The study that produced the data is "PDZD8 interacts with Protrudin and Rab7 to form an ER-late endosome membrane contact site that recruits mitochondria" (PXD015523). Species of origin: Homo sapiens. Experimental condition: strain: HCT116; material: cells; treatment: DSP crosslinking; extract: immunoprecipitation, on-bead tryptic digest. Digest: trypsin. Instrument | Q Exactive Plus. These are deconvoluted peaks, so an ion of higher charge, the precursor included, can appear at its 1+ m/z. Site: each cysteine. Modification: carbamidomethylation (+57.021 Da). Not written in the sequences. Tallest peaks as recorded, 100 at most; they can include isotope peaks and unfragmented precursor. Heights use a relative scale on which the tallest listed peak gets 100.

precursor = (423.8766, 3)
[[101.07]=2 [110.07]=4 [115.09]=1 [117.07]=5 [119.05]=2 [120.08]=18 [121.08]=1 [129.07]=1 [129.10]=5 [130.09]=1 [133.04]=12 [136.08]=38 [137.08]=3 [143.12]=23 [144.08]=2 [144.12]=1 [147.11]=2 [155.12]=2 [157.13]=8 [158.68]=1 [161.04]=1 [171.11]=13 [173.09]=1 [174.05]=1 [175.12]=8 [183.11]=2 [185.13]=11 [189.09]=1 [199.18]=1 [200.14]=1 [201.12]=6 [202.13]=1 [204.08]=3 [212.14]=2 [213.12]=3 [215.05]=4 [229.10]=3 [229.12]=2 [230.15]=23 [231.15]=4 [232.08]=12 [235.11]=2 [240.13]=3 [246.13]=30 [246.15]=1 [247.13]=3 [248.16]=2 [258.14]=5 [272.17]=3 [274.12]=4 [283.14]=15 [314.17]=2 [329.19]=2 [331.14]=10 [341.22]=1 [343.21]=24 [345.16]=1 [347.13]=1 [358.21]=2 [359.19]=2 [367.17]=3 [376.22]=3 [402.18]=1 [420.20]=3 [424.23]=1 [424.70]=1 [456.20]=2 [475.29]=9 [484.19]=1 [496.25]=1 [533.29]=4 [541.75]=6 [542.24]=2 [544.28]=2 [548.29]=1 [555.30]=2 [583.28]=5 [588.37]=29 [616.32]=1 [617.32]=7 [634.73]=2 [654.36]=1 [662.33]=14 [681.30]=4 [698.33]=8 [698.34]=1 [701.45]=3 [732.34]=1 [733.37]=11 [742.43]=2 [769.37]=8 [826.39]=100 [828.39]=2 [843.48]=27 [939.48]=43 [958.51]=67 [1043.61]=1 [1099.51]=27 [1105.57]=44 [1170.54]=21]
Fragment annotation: 175.12 y1, 343.21 y3, 698.34 y5, 769.37 y6, 826.39 y7, 939.48 y8, 1099.51 y9, 367.17 y9+++, 1170.54 y10, 171.11 b2, 331.14 b3, 681.30 y5-NH3, 541.75 y9-NH3++, 143.12 a2, 345.16 int. ACI, 347.13 int. GAW(+31.99), 402.18 int. ACIG, 484.19 int. GAW(+31.99)H, 110.07 immonium H, 133.04 immonium C(cam), 144.12 a2 isotope
Proposed peptides:
1) VACIGAW(+31.99)HPAR (0.90)
Mods: dioxidation on W7; Bond coverage: 8 of 10; Precursor neutral mass: 1268.608 Da